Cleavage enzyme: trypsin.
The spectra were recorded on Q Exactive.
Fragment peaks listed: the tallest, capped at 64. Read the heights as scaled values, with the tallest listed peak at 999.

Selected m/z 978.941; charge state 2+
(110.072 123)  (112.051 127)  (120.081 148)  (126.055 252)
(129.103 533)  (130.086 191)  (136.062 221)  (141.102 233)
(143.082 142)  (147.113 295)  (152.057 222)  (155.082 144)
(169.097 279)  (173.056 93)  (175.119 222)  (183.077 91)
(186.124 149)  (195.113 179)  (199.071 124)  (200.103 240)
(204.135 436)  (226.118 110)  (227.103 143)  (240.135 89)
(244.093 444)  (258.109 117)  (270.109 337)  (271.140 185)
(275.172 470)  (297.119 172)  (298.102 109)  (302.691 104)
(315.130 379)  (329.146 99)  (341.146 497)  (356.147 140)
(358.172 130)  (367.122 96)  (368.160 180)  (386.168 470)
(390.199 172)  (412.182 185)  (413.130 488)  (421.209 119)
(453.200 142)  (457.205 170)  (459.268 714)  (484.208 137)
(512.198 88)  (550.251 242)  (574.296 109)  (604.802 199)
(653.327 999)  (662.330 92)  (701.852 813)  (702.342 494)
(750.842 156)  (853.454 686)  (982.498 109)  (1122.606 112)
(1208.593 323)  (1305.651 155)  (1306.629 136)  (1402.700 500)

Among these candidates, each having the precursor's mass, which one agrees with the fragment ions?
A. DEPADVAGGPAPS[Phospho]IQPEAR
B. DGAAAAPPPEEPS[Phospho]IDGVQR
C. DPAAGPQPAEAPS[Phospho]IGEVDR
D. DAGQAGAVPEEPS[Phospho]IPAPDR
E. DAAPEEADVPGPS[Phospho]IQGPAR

DGAAAAPPPEEPS[Phospho]IDGVQR, labeled B.

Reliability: 0.99
Assignments:
| m/z | ion |
|---|---|
| 141.10 | internal AP-28 |
| 143.08 | internal AA |
| 169.10 | internal AP |
| 173.06 | b2 |
| 175.12 | y1 |
| 195.11 | internal PP |
| 200.10 | internal GAA |
| 227.10 | internal PE |
| 240.14 | internal AAP |
| 244.09 | b3 |
| 271.14 | internal GAAA |
| 297.12 | b4-18 |
| 315.13 | b4 |
| 356.15 | internal PEE |
| 358.17 | a5 |
| 368.16 | b5-18 |
| 386.17 | b5 |
| 421.21 | internal PPPE |
| 453.20 | internal PPEE |
| 457.21 | b6 |
| 459.27 | y4 |
| 550.25 | internal PPPEE |
| 574.30 | y5 |
| 604.80 | y11-98(2+) |
| 653.33 | y12-98(2+) |
| 701.85 | y13-98(2+) |
| 750.84 | y13(2+) |
| 853.45 | y8-98 |
| 982.50 | y9-98 |
| 1208.59 | y11-98 |
| 1305.65 | y12-98 |
| 1402.70 | y13-98 |